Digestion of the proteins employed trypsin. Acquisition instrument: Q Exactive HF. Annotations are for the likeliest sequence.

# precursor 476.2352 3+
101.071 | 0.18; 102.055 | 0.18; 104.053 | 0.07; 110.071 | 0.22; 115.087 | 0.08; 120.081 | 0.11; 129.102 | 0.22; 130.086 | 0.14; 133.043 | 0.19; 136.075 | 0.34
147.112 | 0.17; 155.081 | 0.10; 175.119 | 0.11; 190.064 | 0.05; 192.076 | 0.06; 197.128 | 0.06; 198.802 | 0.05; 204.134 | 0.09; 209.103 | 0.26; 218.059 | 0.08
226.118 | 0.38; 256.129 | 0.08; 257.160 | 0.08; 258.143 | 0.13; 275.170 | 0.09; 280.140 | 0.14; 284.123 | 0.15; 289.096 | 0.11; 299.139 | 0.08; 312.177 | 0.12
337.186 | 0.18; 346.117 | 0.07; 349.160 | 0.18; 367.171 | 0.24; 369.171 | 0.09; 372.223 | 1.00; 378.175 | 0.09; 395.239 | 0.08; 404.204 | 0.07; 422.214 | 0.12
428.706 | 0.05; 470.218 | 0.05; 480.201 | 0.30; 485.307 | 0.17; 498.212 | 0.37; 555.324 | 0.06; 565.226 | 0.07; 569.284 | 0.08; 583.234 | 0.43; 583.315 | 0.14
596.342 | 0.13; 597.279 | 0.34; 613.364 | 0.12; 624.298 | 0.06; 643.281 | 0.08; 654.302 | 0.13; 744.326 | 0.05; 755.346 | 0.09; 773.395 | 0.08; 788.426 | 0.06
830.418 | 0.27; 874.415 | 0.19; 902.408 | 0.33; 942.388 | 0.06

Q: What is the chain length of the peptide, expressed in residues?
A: A total of 13 residues.

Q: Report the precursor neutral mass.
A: A neutral mass of 1425.684 Da follows from (m/z − 1.00728) × 3.

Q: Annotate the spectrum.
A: 147.112 -> y1; 275.170 -> y2; 372.223 -> y3; 485.307 -> y4; 613.364 -> y5; 773.395 -> y6; 830.418 -> y7; 209.103 -> b2; 280.140 -> b3; 367.171 -> b4; 498.212 -> b5; 597.279 -> b6; 654.302 -> b7; 942.388 -> b9; 129.102 -> y1-H2O; 130.086 -> y1-NH3; 257.160 -> y2-H2O; 258.143 -> y2-NH3; 596.342 -> y5-NH3; 349.160 -> b4-H2O; 480.201 -> b5-H2O; 470.218 -> a5; 569.284 -> a6; 190.064 -> internal GC(cam)-CO; 218.059 -> internal GC(cam); 226.118 -> internal PQ; 289.096 -> internal C(cam)Q; 346.117 -> internal GC(cam)Q; 101.071 -> immonium Q; 104.053 -> immonium M; 110.071 -> immonium H; 133.043 -> immonium C(cam)

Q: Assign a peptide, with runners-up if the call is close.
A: AHASMVGC(cam)QLPQK, 0.99

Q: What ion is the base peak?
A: That's y3 at m/z 372.223, in other words the last 3 residues (PQK), charge 1+.

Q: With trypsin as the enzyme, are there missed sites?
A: No site was missed.